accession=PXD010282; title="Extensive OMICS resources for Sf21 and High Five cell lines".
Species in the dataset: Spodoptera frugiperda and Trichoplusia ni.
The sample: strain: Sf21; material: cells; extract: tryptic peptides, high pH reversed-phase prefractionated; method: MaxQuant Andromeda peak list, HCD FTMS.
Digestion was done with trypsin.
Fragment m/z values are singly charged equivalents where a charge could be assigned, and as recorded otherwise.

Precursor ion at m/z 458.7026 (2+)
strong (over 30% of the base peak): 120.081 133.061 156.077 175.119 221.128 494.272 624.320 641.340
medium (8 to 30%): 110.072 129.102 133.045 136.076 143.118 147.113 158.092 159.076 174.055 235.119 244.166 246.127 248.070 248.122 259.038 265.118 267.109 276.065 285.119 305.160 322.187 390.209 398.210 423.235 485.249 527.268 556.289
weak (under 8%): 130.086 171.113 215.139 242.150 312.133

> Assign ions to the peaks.
641.34	y5
120.08	immonium F
494.27	y4
175.12	y1
276.07	b2
423.24	y3
305.16	y2-17
133.05	immonium C(cam)
248.07	a2
322.19	y2
158.09	y1-17

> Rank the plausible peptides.
DC(cam)FATFR, 99%

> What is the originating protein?
SFRICE_019030 (SFRICE_019030, A0A2H1VR60, Spodoptera frugiperda), residues 830 to 836 (other genes whose proteins hold it: 2).

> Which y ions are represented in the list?
y1, y2, y3, y4 and y5.

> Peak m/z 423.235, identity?
m/z 423.235 is assigned as y3, that is, the last 3 residues (TFR), charge 1+.